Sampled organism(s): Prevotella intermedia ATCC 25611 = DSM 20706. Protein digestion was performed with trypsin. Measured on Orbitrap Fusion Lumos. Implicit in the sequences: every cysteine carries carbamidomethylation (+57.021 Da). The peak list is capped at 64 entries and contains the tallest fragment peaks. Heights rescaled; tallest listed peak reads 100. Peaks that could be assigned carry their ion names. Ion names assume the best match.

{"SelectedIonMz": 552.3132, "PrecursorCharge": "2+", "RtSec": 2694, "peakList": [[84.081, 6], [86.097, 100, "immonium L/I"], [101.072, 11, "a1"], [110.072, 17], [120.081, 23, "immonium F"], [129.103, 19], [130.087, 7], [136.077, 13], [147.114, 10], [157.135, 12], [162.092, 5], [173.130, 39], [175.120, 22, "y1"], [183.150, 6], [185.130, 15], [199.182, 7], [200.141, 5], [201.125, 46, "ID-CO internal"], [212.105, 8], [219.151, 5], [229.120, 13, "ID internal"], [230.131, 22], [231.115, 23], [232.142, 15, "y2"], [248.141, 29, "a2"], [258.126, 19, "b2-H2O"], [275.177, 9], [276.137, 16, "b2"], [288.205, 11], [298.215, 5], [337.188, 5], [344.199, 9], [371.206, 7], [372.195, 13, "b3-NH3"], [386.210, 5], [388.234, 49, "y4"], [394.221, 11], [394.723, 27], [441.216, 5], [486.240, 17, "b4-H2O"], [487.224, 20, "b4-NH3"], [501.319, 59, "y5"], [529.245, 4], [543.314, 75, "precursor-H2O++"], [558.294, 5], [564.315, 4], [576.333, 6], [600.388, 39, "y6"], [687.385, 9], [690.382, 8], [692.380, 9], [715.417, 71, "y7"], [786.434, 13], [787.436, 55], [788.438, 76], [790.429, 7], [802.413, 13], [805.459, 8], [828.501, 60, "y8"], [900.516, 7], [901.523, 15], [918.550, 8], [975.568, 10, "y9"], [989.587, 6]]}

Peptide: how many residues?
A total of 10 residues.

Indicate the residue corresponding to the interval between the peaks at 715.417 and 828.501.
The interval measures 113.084 and matches leucine or isoleucine (L/I), residue mass 113.084.

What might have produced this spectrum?
QFIDVLGVGR (confidence 0.99)

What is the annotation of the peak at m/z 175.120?
m/z 175.120 is y1: the last residue (R), charge 1+.